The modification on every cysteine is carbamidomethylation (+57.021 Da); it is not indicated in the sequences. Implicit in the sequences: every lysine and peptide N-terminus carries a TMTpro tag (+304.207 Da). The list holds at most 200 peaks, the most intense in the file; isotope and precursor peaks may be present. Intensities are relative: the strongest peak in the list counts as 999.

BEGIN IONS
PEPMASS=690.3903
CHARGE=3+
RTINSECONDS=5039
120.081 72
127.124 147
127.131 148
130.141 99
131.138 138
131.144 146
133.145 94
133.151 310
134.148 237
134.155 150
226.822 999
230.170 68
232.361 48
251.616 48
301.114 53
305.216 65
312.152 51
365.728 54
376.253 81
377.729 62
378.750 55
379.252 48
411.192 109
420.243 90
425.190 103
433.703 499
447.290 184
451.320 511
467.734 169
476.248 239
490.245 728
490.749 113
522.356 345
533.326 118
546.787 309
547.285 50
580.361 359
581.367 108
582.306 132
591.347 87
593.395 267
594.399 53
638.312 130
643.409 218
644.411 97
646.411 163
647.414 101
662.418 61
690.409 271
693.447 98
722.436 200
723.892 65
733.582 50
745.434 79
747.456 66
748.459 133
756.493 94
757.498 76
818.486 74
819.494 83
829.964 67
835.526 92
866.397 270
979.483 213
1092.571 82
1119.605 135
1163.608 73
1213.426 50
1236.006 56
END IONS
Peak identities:
| m/z | ion |
|---|---|
| 451.320 | y1 |
| 522.356 | y2 |
| 593.395 | y3 |
| 722.436 | y4 |
| 835.526 | y5 |
| 638.312 | b3 |
| 866.397 | b5 |
| 979.483 | b6 |
| 1092.571 | b7 |
| 1163.608 | b8 |
| 818.486 | y5-NH3 |
| 305.216 | cleaved tag |
| 127.124 | tag reporter |
| 127.131 | tag reporter |
| 130.141 | tag reporter |
| 131.138 | tag reporter |
| 131.144 | tag reporter |
| 133.145 | tag reporter |
| 133.151 | tag reporter |
| 134.148 | tag reporter |
| 134.155 | tag reporter |
| 594.399 | y3 isotope |
Hits: {"EGM(ox)NNIIAAIEAAK": "confident"}
Explained intensity: 35%; Bond coverage: 10 of 13; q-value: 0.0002

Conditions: The protease used was trypsin. Data acquired on Orbitrap Fusion Lumos.